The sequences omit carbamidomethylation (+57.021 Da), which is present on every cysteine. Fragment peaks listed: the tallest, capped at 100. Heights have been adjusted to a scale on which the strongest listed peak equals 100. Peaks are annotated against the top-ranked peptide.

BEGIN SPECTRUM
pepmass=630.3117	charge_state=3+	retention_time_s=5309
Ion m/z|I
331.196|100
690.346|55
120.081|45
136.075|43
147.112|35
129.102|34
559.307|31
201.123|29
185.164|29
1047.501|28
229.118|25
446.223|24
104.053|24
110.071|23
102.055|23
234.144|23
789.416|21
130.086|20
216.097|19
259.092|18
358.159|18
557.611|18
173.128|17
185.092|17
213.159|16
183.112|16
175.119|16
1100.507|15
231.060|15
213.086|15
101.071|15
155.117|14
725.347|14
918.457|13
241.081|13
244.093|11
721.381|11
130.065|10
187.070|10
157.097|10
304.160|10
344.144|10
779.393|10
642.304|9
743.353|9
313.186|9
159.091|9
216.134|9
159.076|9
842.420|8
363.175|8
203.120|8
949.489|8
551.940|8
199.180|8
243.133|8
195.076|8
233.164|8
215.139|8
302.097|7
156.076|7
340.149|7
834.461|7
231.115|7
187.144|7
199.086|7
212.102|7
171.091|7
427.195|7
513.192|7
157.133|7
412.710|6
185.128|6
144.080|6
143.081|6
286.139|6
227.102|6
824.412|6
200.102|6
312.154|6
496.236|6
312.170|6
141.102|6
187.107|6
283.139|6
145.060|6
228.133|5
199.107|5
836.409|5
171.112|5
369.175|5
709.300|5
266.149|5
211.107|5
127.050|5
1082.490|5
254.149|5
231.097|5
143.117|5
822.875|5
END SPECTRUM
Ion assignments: y(1) = 147.112; y(2) = 234.144; y(3) = 331.196; y(4) = 446.223; y(5) = 559.307; y(6) = 690.346; y(7) = 789.416; y(8) = 918.457; y(9) = 1047.501; b(2) = 213.159; b(6) = 642.304; b(7) = 743.353; b(8) = 842.420; b(10) = 1100.507; y(1)-H2O = 129.102; y(1)-NH3 = 130.086; y(2)-H2O = 216.134; y(3)-H2O = 313.186; y(3)-H2O++ = 157.097; b(5)-H2O = 496.236; b(7)-H2O = 725.347; b(8)-H2O = 824.412; b(10)-H2O = 1082.490; a(2) = 185.164; int DDA = 302.097; int VEE-H2O = 340.149; int LDD = 344.144; int VEE = 358.159; imm. Q = 101.071; imm. E = 102.055; imm. M = 104.053
Top candidate: VLDDAQTVEEVMIDPSK - 99%
Modified residues: none
Calculated monoisotopic mass: 1887.9136 Da
Error: -0.2 ppm
Bonds covered: 12 of 16
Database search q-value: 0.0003
From protein: UV excision repair protein RAD23 (bma-rad-23, A0A0K0JSB7)
Location: 52-68
Measured neutral mass: 1887.913 Da
Stretches of unproven order: V1-L2, D3-Q6

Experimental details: Taxon: Brugia malayi. Sample conditions: material: microfilariae; time: microfilariae; treatment: PNGase F deglycosylation in 18O water; extract: total tryptic peptides (no enrichment). Digestion enzyme: trypsin. The instrument was Q Exactive, and the fragmentation method was HCD.